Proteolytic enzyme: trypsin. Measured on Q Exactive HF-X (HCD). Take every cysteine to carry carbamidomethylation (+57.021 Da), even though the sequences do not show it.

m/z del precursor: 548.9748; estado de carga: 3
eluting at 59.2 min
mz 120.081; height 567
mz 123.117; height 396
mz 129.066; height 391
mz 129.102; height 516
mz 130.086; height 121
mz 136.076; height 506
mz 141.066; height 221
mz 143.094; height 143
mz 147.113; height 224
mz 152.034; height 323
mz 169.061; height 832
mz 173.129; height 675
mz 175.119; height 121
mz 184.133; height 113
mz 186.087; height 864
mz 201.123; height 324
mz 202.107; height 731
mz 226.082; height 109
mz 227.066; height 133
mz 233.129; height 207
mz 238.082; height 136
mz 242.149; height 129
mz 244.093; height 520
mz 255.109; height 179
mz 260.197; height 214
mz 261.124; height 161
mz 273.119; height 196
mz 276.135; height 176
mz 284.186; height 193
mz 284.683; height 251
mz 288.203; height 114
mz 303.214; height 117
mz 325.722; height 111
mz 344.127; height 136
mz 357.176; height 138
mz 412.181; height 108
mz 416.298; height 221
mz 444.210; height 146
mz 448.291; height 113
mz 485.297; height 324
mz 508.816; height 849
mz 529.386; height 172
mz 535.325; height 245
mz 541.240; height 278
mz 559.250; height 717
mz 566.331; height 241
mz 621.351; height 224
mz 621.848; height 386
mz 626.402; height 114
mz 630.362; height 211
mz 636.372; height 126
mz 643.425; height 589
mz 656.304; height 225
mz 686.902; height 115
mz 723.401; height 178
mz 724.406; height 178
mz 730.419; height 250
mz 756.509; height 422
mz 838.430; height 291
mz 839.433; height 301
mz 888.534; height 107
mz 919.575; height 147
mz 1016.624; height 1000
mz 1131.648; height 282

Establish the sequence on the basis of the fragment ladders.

Neutral mass 1643.903 Da (precursor m/z 548.9748, 3+).

Beginning at water plus a proton (19.018), read the y ions from the C-terminus:
y1 147.113: +128.095 = K
y2 303.214: +156.101 = R
y3 416.298: +113.084 = L/I
y4 529.386: +113.088 = L/I
y5 643.425: +114.039 = N
y6 756.509: +113.084 = L/I
y7 919.575: +163.066 = Y
y8 1016.624: +97.049 = P
y9 1131.648: +115.024 = D
From the last y ion to the whole peptide (MH+): 513.26 = an unassigned stretch

b ladder as read from the N-terminus, with a proton (1.007) as the base:
b2 186.087: +185.080 = a gap (could be A + N, or G + Q, in either order)
b3 273.119: +87.032 = S

Given the precursor mass, the b ion at 273.119 and the y ion at 1131.648 break bonds that are 241.15 apart: a gap (could be L/I + Q, in either order)

Result: {185.080}S{241.15}DPYLNLLRK, incomplete where a mass is shown. I and L are not distinguished.

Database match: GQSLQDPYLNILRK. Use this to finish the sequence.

GQ accounts for the 185.080 gap (calc. 185.080).
LQ accounts for the 241.15 gap (calc. 241.143).
The peptide's calculated mass is 1643.900 Da.

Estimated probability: 99%
Ion assignments:
- 129.10: y1-H2O
- 130.09: y1-NH3
- 136.08: imm(Y)
- 147.11: y1
- 169.06: b2-NH3
- 173.13: int. SL-CO
- 186.09: b2
- 201.12: int. SL
- 233.13: int. PY-CO
- 242.15: int. LQ
- 244.09: int. QD
- 255.11: b3-H2O
- 261.12: int. PY
- 273.12: b3
- 303.21: y2
- 357.18: int. LQD
- 416.30: y3
- 444.21: int. SLQD
- 508.82: y8²⁺
- 529.39: y4
- 566.33: y9²⁺
- 621.35: y10-H2O²⁺
- 621.85: y10-NH3²⁺
- 626.40: y5-NH3
- 630.36: y10²⁺
- 643.43: y5
- 686.90: y11²⁺
- 730.42: y12²⁺
- 756.51: y6
- 919.58: y7
- 1016.62: y8
- 1131.65: y9
Likely co-fragmented peptide: EGDKFPMDSTFQIK (3+, m/z 548.26): y2 260.20, y4 535.33, y5 636.37, y6 723.40, y7 838.43